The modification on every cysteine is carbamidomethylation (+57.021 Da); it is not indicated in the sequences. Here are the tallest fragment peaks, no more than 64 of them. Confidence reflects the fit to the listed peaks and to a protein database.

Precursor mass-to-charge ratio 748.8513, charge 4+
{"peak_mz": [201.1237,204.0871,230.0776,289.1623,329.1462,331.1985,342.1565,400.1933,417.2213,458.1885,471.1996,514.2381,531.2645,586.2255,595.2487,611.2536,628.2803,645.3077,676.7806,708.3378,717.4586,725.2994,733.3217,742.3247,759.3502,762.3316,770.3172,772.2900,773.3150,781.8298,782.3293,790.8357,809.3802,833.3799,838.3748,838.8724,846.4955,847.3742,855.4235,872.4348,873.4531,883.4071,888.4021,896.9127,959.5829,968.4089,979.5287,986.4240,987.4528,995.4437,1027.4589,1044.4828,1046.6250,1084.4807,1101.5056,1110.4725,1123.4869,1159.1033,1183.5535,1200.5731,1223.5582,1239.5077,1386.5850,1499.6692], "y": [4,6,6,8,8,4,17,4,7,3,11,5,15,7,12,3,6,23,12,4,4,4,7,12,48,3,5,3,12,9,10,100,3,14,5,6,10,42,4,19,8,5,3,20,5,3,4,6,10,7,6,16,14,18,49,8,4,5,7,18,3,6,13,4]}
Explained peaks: y2 (289.1623), y3 (417.2213), y4 (531.2645), y5 (645.3077), y6 (759.3502), y7 (872.4348), y8 (987.4528), y9 (1044.4828), y10 (1101.5056), y11 (1200.5731), b3 (342.1565), b4 (471.1996), b5 (586.2255), b7 (772.2900), b9 (986.4240), b10 (1123.4869), b12++ (676.7806), b13++ (733.3217), b14++ (790.8357), b15++ (847.3742), b16++ (896.9127), y3-NH3 (400.1933), y4-NH3 (514.2381), y5-NH3 (628.2803), y6-NH3 (742.3247), y9-NH3 (1027.4589), y10-NH3 (1084.4807), y11-NH3 (1183.5535), b9-H2O (968.4089), b14-H2O++ (781.8298), b14-NH3++ (782.3293), b15-H2O++ (838.3748), b15-NH3++ (838.8724), b16-NH3++ (888.4021), int ND (230.0776), int VGGD (329.1462), int NDLD (458.1885)
Assignment: GHFEN[+0.9840]GETIHNDLDIVVGGDLNNNQNR - 98%
PTMs: deamidation on N5
Chemical formula: C124H190N40O47
Calculated monoisotopic mass: 2991.3707 Da
Error: +1.8 ppm
Share of listed intensity explained: 76%

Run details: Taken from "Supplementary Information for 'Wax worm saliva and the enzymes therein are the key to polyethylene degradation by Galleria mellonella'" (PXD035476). The sample comes from Galleria mellonella. Sample conditions: material: saliva; time: larva; medium: beeswax. The peptides result from digestion with trypsin. Source instrument: Q Exactive HF.